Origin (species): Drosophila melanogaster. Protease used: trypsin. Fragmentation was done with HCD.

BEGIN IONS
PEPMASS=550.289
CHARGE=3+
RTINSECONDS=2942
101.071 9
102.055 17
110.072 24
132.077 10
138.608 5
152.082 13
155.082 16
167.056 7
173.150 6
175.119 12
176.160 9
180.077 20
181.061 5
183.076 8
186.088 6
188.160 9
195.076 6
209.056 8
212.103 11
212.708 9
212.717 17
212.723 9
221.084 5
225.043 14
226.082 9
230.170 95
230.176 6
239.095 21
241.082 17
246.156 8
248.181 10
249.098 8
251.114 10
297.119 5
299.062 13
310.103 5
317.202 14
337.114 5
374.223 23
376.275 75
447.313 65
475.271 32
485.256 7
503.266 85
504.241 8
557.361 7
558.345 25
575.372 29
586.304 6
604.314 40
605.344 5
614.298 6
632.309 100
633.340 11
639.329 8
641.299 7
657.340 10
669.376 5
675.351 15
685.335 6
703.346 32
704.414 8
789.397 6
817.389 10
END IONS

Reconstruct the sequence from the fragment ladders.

Neutral precursor mass: 1647.845 Da, from m/z 550.289 at charge 3+.

We read the y series from the C-terminus, starting from water plus a proton (19.018):
y1 376.275: +357.257 = K(+229.16)
y2 447.313: +71.038 = A
y3 575.372: +128.059 = Q
y4 704.414: +129.042 = E
Whole peptide (MH+) minus the last y ion: 944.44 = a gap, not read here

b fragments, read from the N-terminus, starting with one proton (1.007):
b1 317.202: +316.195 = S with the terminal +229.16
b2 374.223: +57.021 = G
b3 503.266: +129.043 = E
b4 632.309: +129.043 = E
b5 703.346: +71.037 = A
b6 817.389: +114.043 = N

From b 817.389, y 704.414 and the neutral mass: 128.06 = Q

Matched to [TMT6plex]-SGEEANQEQAK[TMT6plex], 1647.847 Da calc.

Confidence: 0.99
Ions assigned: imm Q (101.071); imm E (102.055); internal AN (186.088); whole tag (230.170); b1 (317.202); b2 (374.223); y1 (376.275); y2 (447.313); a3 (475.271); b3-H2O (485.256); b3 (503.266); y3-H2O (557.361); y3-NH3 (558.345); y3 (575.372); a4 (604.314); b4-H2O (614.298); b4 (632.309); a5 (675.351); b5-H2O (685.335); b5 (703.346); y4 (704.414); a6 (789.397); b6 (817.389)